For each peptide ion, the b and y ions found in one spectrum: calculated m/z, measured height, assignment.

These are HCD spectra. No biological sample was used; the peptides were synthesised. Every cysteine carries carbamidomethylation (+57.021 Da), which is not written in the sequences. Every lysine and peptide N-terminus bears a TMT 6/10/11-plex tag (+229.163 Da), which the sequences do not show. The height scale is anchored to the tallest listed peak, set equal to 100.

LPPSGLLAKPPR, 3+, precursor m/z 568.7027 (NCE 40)
(1361.847, 3) [y11]
(1264.794, 18) [y10]
(1167.741, 12) [y9]
(1080.709, 5) [y8]
(1023.688, 2) [y7]
(978.619, 2) [b8]
(910.604, 13) [y6]
(907.581, 2) [b7]
(797.519, 17) [y5]
(794.497, 10) [b6]
(765.495, 2) [b11++]
(726.482, 8) [y4]
(681.413, 100) [b5]
(668.442, 8) [b9++]
(632.901, 60) [y10++]
(624.392, 5) [b4]
(584.374, 12) [y9++]
(540.858, 5) [y8++]
(512.347, 2) [y7++]
(455.805, 5) [y6++]
(440.307, 4) [b2]
(399.263, 4) [y5++]
(369.224, 27) [y3]
(363.745, 2) [y4++]
(343.254, 62) [b1]
(272.172, 3) [y2]
(175.119, 12) [y1]

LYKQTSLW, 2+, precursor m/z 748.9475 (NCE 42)
(1179.714, 4) [b6]
(1154.641, 21) [y7]
(1092.682, 5) [b5]
(863.576, 14) [b3]
(646.903, 11) [b7++]
(590.361, 83) [b6++]
(546.845, 75) [b5++]
(506.318, 73) [b2]
(496.321, 64) [b4++]
(343.254, 100) [b1]
(318.181, 6) [y2]
(205.097, 21) [y1]

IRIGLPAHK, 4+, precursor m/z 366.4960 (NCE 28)
(782.545, 1) [b5]
(584.372, 2) [y3]
(544.351, 1) [b8++]
(513.335, 11) [y2]
(482.811, 2) [y7++]
(475.821, 100) [b7++]
(440.303, 25) [b6++]
(426.269, 4) [y6++]
(397.758, 1) [y5++]
(391.776, 53) [b5++]
(376.276, 77) [y1]
(363.236, 10) [b8+++]
(343.254, 1) [b1]
(341.216, 12) [y4++]
(335.234, 4) [b4++]
(257.171, 66) [y2++]
(250.181, 5) [b2++]

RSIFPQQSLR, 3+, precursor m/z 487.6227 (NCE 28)
(988.557, 10) [y8]
(875.473, 10) [y7]
(733.456, 13) [b4]
(728.405, 84) [y6]
(643.875, 66) [b9++]
(631.352, 20) [y5]
(587.333, 84) [b8++]
(543.817, 44) [b7++]
(503.294, 39) [y4]
(479.787, 47) [b6++]
(438.240, 16) [y7++]
(415.758, 15) [b5++]
(375.235, 17) [y3]
(367.232, 66) [b4++]
(364.706, 100) [y6++]
(293.697, 16) [b3++]
(288.203, 8) [y2]
(237.155, 23) [b2++]
(193.639, 14) [b1++]
(175.119, 90) [y1]